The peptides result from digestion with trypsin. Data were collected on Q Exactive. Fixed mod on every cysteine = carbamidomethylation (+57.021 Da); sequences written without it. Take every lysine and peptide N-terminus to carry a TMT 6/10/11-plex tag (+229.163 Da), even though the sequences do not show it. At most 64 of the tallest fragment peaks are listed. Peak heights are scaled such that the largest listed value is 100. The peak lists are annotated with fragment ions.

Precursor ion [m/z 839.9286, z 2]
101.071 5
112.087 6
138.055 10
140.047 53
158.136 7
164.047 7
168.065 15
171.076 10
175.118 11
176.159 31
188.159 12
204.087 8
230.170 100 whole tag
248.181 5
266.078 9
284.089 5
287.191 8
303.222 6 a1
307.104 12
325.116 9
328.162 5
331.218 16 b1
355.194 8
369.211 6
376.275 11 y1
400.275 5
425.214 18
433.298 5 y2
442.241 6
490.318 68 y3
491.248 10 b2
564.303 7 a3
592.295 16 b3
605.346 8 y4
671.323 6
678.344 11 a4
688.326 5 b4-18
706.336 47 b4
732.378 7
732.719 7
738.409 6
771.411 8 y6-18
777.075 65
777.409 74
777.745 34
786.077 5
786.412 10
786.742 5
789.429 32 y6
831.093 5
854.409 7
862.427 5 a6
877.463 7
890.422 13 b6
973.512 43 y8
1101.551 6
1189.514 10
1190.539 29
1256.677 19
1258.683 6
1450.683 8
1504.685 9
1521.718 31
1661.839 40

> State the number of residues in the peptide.
12 residues.

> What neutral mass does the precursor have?
The value is 1677.843 Da, the product of (m/z − 1.00728) and 2.

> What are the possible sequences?
TCTNPSPSN(+0.98)GGK
Confidence: 99%

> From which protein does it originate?
Uncharacterized protein (NEMVEDRAFT_v1g112221, A7SBG9), residues 85 to 96.